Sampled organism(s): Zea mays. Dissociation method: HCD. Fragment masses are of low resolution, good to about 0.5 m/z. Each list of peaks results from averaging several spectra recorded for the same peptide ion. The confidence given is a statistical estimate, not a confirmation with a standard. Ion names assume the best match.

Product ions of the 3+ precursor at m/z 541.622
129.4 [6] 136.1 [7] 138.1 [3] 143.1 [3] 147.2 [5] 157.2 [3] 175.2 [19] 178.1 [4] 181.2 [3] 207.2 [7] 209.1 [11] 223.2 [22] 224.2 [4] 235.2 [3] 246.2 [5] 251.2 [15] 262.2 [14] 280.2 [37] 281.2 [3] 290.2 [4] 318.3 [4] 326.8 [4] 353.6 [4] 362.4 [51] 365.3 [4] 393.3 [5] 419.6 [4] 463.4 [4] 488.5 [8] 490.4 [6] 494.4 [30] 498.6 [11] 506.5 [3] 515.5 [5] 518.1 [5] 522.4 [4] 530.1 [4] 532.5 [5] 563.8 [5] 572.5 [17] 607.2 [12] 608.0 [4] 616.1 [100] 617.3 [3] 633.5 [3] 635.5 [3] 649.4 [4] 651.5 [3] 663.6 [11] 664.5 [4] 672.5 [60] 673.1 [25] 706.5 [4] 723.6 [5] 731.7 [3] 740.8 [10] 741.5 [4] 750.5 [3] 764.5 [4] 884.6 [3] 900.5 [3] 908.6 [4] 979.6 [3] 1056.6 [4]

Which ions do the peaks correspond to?
- 143.1: b2
- 175.2: y1
- 262.2: b3-H2O
- 280.2: b3
- 362.4: y6 2+
- 488.5: y13-H2O 3+
- 494.4: y13 3+
- 498.6: y9 2+
- 515.5: y4
- 572.5: y10 2+
- 607.2: y11-H2O 2+ or y11-NH3 2+
- 616.1: y11 2+
- 663.6: y12-H2O 2+
- 672.5: y12 2+
- 723.6: y6
- 740.8: y13 2+
- 900.5: b9

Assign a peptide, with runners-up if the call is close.
AAHLSFASDAHALRR [confident]

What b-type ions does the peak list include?
b2, b3 and b9.